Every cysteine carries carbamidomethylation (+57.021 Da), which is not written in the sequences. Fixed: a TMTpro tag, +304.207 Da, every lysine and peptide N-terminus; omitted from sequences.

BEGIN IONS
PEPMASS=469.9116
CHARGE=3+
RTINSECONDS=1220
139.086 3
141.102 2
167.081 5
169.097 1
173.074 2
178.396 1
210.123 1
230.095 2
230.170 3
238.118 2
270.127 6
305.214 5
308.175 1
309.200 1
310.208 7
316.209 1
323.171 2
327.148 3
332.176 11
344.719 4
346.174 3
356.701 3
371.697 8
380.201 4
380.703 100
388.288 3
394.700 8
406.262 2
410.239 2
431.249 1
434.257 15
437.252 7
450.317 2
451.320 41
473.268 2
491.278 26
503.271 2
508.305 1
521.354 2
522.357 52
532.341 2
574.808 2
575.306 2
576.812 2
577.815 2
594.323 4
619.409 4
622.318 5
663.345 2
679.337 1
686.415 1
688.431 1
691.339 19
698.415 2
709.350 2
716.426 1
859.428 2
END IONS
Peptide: EGMS[+79.9663]PAK
Estimated confidence: secure, 99%
PTMs: phosphorylation on S4 | Elemental formula: C45[13C]14H101N10[15N]4O20PS | Matched intensity: 50% | Bonds covered: 6 of 6 | Source protein: Serine/threonine-protein kinase PRP4 homolog (PRP4K, Q13523) | Location: 90-96 | Taxon: Homo sapiens | Stretches of unproven order: none
Ions assigned: 451.320 (y1), 522.357 (y2), 619.409 (y3), 310.208 (y3^2), 434.257 (b1), 491.278 (b2), 622.318 (b3), 688.431 (y4-H3PO4), 344.719 (y4-H3PO4^2), 410.239 (y5-H3PO4^2), 473.268 (b2-H2O), 691.339 (b4-H3PO4), 859.428 (b6-H3PO4), 406.262 (a1), 594.323 (a3), 437.252 (prec-H3PO4^3), 141.102 (int PA-CO), 169.097 (int PA), 305.214 (whole tag)

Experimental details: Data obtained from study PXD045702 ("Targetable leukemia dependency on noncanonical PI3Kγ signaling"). The material is from Homo sapiens. Experimental condition: extract: phosphopeptide enrichment (Fe-NTA). The enzyme used for digestion was trypsin. The fragmentation method was HCD, and the measurements were made on Orbitrap Fusion Lumos.